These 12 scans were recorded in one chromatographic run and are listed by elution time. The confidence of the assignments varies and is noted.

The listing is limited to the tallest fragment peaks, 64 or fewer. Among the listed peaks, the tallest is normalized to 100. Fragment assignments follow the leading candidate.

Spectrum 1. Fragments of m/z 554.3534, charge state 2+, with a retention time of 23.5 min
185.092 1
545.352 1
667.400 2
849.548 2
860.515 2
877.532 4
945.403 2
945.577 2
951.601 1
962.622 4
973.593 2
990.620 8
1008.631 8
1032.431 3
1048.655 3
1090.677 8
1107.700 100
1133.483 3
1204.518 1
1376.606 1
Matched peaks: 951.601 y(8), 667.400 b(5), 877.532 b(7), 990.620 b(8), 860.515 b(7)-NH3, 973.593 b(8)-NH3, 962.622 a(8), 545.352 precursor-H2O++, 1107.700 precursor
Call: RPRKEPLIV - probable, 90%
Mods: none; From protein: Major facilitator superfamily domain-containing protein 8 (MFSD8, Q8NHS3); Order taken from the database: P2-E5, P6-L7

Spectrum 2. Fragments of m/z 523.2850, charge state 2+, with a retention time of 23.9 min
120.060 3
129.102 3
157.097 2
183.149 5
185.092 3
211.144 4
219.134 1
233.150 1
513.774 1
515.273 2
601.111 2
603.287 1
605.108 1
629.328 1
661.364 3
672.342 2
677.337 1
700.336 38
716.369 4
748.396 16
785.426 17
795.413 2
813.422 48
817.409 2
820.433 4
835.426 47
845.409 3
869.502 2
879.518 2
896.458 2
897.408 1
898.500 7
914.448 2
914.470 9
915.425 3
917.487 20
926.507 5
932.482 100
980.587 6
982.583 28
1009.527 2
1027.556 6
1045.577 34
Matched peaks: 233.150 y(2), 661.364 y(6), 748.396 y(7), 835.426 y(8), 932.482 y(9), 211.144 b(2), 813.422 b(8), 926.507 b(9), 817.409 y(8)-H2O, 914.470 y(9)-H2O, 795.413 b(8)-H2O, 183.149 a(2), 785.426 a(8), 157.097 int PS-CO, 185.092 int PS
Call: IPSSSRNAIT - confident, 99%
Mods: none; Order taken from the database: S5-A8

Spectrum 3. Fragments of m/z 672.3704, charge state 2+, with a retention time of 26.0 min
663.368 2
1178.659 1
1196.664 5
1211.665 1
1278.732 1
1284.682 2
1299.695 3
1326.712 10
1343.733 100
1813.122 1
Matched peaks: 1178.659 b(9), 663.368 precursor-H2O++, 1343.733 precursor
Call: RPRKPWQQTF - possible, 60%

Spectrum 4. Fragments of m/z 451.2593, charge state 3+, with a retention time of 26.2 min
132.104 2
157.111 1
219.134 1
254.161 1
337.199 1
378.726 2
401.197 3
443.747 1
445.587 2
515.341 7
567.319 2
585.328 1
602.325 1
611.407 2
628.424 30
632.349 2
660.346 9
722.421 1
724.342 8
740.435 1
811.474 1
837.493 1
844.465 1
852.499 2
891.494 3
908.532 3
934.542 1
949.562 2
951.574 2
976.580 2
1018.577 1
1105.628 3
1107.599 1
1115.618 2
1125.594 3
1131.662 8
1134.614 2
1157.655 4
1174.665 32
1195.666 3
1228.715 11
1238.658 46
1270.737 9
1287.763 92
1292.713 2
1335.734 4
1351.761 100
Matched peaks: 132.104 y(1), 628.424 y(5), 951.574 y(8), 1195.666 y(10), 254.161 b(2), 401.197 b(3), 724.342 b(6), 1107.599 b(9), 611.407 y(5)-NH3, 740.435 y(6)-NH3, 837.493 y(7)-NH3, 934.542 y(8)-NH3, 1131.662 y(10)-CH4SO, 337.199 b(3)-CH4SO, 660.346 b(6)-CH4SO, 602.325 b(10)-NH3++, 445.587 precursor-NH3+++, 1351.761 precursor
Call: RPM[+15.9949]PPEARRLI - probable, 90%
Mods: oxidation on M3; From protein: BCL-6 corepressor (BCOR, Q6W2J9); Order taken from the database: P4-E6, A7-R9

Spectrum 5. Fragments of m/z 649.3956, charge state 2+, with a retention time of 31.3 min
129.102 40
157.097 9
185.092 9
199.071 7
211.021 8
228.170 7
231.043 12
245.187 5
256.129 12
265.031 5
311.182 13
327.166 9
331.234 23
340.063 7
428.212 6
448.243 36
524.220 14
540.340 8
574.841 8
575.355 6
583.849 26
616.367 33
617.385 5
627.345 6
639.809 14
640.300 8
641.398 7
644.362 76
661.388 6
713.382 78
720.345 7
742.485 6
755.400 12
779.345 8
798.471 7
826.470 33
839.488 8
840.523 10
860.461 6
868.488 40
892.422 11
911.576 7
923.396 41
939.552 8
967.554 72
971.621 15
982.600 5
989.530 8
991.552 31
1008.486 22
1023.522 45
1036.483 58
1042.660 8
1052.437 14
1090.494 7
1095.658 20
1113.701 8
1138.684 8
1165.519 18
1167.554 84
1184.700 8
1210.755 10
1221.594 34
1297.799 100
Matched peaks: 331.234 y(3), 742.485 y(7), 971.621 y(9), 1042.660 y(10), 1113.701 y(11), 1210.755 y(12), 185.092 b(2), 256.129 b(3), 327.166 b(4), 428.212 b(5), 627.345 b(7), 755.400 b(8), 868.488 b(9), 967.554 b(10), 1095.658 b(11), 583.849 b(12)++, 574.841 b(12)-H2O++, 157.097 a(2)
Call: SPAATKAQIVKAL - confident, 99%
Mods: none; From protein: DnaJ homolog subfamily C member 13 (DNAJC13, O75165); Order taken from the database: none

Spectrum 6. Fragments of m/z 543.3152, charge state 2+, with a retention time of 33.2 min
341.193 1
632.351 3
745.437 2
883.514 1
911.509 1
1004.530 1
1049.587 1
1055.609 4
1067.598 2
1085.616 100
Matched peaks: 632.351 y(6), 745.437 y(7), 341.193 b(3), 911.509 b(9), 883.514 a(9), 1085.616 precursor
Call: SPRLPVGGFR - probable, 90%
Mods: none; From protein: E3 ubiquitin-protein ligase TRIP12 (TRIP12, Q14669); Order taken from the database: S1-R3, P5-F9

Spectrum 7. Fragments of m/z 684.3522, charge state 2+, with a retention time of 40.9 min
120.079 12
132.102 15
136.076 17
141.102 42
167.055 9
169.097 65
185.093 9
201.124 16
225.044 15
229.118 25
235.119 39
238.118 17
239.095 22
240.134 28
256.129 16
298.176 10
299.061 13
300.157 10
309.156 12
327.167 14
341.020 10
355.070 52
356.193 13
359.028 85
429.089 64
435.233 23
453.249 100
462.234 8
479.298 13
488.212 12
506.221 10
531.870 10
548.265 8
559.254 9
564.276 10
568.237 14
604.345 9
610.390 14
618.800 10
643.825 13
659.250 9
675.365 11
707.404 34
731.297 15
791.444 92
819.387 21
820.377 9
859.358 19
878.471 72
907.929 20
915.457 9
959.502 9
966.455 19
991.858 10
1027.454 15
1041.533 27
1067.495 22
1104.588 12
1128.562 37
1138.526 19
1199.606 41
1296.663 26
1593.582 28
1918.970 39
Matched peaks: 132.102 y(1), 356.193 y(3), 453.249 y(4), 791.444 y(7), 878.471 y(8), 1041.533 y(9), 1128.562 y(10), 1199.606 y(11), 1296.663 y(12), 169.097 b(2), 240.134 b(3), 327.167 b(4), 915.457 b(9), 618.800 b(12)++, 201.124 y(2)-H2O, 435.233 y(4)-H2O, 564.276 y(5)-NH3, 309.156 b(4)-H2O, 559.254 b(6)-H2O, 141.102 a(2), 185.093 int SP, 235.119 int PH, 238.118 int PAS-H2O, 256.129 int PAS, 298.176 int SPI, 506.221 int PASYS, 136.076 immonium Y
Call: APASYSPIQPHSL - confident, 99%
Mods: none; From protein: Polyhomeotic-like protein 3 (PHC3, Q8NDX5); Order taken from the database: P7-Q9, H11-S12

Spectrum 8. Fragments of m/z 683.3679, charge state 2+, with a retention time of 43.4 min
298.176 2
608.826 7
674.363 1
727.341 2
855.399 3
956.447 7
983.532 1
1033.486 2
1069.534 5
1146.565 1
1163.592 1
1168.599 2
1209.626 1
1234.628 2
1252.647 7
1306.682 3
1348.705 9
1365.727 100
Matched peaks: 983.532 y(8), 1209.626 y(10), 1163.592 b(9), 1234.628 b(10), 1033.486 b(8)-NH3, 1146.565 b(9)-NH3, 608.826 b(10)-H2O++, 674.363 precursor-H2O++, 1365.727 precursor
Call: RPENRSFYLAL - probable, 90%
Mods: none; From protein: Ribosome quality control complex subunit TCF25 (TCF25, Q9BQ70); Order taken from the database: P2-E3, N4-L9

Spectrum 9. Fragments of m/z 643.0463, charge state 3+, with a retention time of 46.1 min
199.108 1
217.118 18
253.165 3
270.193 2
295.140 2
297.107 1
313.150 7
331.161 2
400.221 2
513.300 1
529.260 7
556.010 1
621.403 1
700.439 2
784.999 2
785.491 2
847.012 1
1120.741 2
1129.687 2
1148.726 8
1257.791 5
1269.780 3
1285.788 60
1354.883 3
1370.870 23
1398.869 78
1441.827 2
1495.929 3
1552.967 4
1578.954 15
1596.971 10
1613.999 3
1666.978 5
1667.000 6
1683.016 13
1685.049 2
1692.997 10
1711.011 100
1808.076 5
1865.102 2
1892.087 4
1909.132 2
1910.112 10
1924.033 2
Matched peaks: 217.118 y(2), 331.161 y(3), 529.260 y(5), 270.193 b(2), 1148.726 b(11), 1285.788 b(12), 1398.869 b(13), 1495.929 b(14), 1596.971 b(15), 1711.011 b(16), 1808.076 b(17), 199.108 y(2)-H2O, 313.150 y(3)-H2O, 253.165 b(2)-NH3, 1578.954 b(15)-H2O, 1692.997 b(16)-H2O, 847.012 b(16)-H2O++, 1257.791 a(12), 1370.870 a(13), 1683.016 a(16)
Call: LRPALRALGSLHLPTNPT - probable, 90%
Mods: none; From protein: Lysosomal Pro-X carboxypeptidase (PRCP, P42785); Order taken from the database: L1-R2, P3-L11

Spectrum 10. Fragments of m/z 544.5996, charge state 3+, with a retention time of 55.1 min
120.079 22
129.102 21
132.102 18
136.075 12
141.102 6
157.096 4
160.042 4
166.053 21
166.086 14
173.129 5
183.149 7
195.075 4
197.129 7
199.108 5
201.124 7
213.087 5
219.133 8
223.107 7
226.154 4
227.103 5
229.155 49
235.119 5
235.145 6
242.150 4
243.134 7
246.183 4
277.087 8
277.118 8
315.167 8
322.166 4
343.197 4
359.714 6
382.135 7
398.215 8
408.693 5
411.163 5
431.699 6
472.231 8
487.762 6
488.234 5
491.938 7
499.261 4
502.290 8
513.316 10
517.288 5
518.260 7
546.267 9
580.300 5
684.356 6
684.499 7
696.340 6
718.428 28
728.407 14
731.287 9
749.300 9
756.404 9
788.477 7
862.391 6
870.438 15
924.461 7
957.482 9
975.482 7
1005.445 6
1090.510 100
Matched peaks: 132.102 y(1), 229.155 y(2), 382.135 b(3), 749.300 b(6), 862.391 b(7), 431.699 b(7)++, 975.482 b(8), 488.234 b(8)++, 731.287 b(6)-H2O
Call: EDHVMHLLQNADPL - probable, 90%
Mods: none; From protein: HLA class II histocompatibility antigen gamma chain (CD74, P04233); Order taken from the database: E1-H3, V4-H6, Q9-D12

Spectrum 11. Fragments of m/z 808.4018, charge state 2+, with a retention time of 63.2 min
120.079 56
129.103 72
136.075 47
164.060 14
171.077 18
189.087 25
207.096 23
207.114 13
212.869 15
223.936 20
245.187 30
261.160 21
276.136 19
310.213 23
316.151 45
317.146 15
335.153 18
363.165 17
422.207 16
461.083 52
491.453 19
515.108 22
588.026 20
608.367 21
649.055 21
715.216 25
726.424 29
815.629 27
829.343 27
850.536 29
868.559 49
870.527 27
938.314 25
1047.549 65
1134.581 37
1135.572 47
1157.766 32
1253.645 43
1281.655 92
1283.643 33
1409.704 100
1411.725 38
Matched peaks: 207.096 y(2), 335.153 y(3), 316.151 b(3), 1047.549 b(9), 1134.581 b(10), 1281.655 b(11), 1409.704 b(12), 189.087 y(2)-H2O, 317.146 y(3)-H2O, 1135.572 y(10)-H2O, 1283.643 y(11)-NH3, 261.160 int IF, 276.136 int FQ, 363.165 int SFQ, 120.079 immonium F
Call: SDIFSIREVSFQST - probable, 90%
Mods: none; From protein: Complement component 1 Q subcomponent-binding protein, mitochondrial (C1QBP, Q07021); Order taken from the database: S1-I3, F4-V9, S13-T14

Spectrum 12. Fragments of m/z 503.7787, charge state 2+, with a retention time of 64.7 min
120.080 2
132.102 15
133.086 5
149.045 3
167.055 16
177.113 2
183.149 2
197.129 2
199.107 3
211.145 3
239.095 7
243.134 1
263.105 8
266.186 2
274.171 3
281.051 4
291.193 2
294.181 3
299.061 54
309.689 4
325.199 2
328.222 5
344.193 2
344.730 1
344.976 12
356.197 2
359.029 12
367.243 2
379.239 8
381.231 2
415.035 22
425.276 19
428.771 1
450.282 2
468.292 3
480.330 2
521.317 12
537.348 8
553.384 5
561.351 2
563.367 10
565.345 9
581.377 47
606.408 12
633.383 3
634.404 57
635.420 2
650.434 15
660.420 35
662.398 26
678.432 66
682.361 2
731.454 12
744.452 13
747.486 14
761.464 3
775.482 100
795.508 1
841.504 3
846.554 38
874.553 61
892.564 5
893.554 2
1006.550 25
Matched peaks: 263.105 y(2), 682.361 y(6), 325.199 b(3), 744.452 b(7), 841.504 b(8), 199.107 y(2)-CH4SO, 1006.550 precursor
Call: APRPPPKPM[+15.9949] - possible, 50%; alternatively CPQPRPPVL - unlikely, 10%
More than one peptide fits the precursor and some of the fragments.

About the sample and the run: The sample was taken from Homo sapiens. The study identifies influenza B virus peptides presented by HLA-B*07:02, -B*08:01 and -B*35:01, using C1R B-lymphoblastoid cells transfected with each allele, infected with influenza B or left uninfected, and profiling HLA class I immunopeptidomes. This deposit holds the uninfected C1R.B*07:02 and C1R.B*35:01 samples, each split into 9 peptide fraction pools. Experimental condition: strain: C1R.B*07:02; material: B-lymphoblastoid cells; genotype: transfected with HLA-B*07:02; treatment: uninfected; extract: HLA class I peptides immunopurified with W6/32 antibody; fraction: pool 6. Data were acquired on peptides that had not been treated with a protease. Spectrometer: Q Exactive.